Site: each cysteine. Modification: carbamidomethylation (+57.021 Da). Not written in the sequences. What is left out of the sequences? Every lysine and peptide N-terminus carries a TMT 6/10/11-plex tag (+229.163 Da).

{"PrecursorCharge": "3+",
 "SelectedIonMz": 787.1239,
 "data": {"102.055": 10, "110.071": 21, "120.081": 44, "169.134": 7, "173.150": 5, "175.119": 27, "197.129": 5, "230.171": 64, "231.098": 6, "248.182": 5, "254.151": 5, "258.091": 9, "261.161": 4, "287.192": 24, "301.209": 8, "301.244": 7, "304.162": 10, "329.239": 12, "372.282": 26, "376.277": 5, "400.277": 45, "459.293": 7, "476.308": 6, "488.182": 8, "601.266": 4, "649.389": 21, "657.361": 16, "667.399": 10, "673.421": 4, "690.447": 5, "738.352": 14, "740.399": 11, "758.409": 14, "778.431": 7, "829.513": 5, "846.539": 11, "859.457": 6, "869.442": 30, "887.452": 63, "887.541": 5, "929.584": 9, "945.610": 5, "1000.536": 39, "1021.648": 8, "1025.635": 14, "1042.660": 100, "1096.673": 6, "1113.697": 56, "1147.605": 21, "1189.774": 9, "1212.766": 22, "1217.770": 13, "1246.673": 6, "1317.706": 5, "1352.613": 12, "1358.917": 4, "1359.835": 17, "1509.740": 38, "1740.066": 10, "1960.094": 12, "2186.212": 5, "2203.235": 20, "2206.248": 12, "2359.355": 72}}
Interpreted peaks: y1 175.119, y4 690.447, y6 846.539, y7 945.610, y8 1042.660, y9 1113.697, y10 1212.766, y11 1359.835, y16 1960.094, b1 287.192, b2 400.277, b4 657.361, b5 758.409, b6 887.452, b7 1000.536, b8 1147.605, b9 1246.673, b10 1317.706, y4-17 673.421, y6-17 829.513, y8-17 1025.635, y9-17 1096.673, b5-18 740.399, b6-18 869.442, a2 372.282, a6 859.457, precursor 2359.355, int PV-28 169.134, int PV 197.129, int TE 231.098, int PVG 254.151, int PC 258.091, int LF 261.161, int PCTE 488.182, int PCTEL 601.266, Imm-E 102.055, Imm-F 120.081, whole tag 230.171
Peptide call: GLPCTELFVAPVGVASKR (0.99)
Chemical formula: C101[13C]8H181N25[15N]2O28S; Calculated mass: 2358.3499 Da; Error: -0.0 ppm; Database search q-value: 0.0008; Protein's organism: Homo sapiens; Measured neutral mass: 2358.350 Da; Order not fixed by the main ion series: P3-C4, G13-V14, A15-K17

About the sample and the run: Sample source (organism): Homo sapiens. Sample details: strain: iPSC line with NKX2-1 GFP and SFTPC tdTomato reporters; material: iPSC-derived alveolar epithelial type 2 cells; genotype: doxycycline-inducible KRAS G12D in AAVS1; extract: whole proteome; tmt mix: doxycycline vs vehicle. The digestion used trypsin. The data come from Q Exactive HF-X. Fragment m/z values are singly charged equivalents where a charge could be assigned, and as recorded otherwise.